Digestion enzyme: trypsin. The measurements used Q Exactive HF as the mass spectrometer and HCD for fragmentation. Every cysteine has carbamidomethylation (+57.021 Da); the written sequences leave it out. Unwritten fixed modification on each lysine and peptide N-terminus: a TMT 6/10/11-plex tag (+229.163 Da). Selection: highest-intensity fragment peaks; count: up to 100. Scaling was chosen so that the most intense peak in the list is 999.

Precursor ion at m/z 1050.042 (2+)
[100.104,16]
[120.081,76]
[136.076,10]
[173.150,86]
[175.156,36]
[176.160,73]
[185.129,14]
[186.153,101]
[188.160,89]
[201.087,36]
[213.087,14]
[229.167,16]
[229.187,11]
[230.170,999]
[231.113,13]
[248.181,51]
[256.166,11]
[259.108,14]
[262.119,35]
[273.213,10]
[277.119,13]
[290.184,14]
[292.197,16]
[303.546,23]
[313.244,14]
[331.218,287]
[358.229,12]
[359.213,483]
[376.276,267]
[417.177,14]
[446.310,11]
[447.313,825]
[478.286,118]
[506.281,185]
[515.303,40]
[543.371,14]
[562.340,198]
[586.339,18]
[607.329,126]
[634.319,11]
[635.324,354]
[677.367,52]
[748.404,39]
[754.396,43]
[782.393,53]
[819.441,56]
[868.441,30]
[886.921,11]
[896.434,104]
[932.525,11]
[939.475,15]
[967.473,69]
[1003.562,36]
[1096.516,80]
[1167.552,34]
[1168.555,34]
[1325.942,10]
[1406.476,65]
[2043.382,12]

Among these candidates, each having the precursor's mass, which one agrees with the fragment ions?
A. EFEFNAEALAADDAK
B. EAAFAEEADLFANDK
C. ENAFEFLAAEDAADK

(A)
Matched ions (b and y): 16 for A, 2 for B and 5 for C.

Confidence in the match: 99%
Peaks accounted for: 230.170 -> whole tag, 447.313 -> y2, 359.213 -> b1, 635.324 -> b3, 331.218 -> a1, 376.276 -> y1, 562.340 -> y3, 506.281 -> b2, 607.329 -> a3, 478.286 -> a2, 896.434 -> b5, 1096.516 -> b7, 120.081 -> F immonium, 967.473 -> b6, 819.441 -> y6, 782.393 -> b4, 677.367 -> y4, 754.396 -> a4, 748.404 -> y5, 201.087 -> int. AE, 1003.562 -> y8, 262.119 -> int. FN, 1168.555 -> b8 iso1, 1167.552 -> b8, 868.441 -> a5, 939.475 -> a6, 259.108 -> int. FE-H2O, 185.129 -> int. AL, 277.119 -> int. FE, 256.166 -> int. ALA, 932.525 -> y7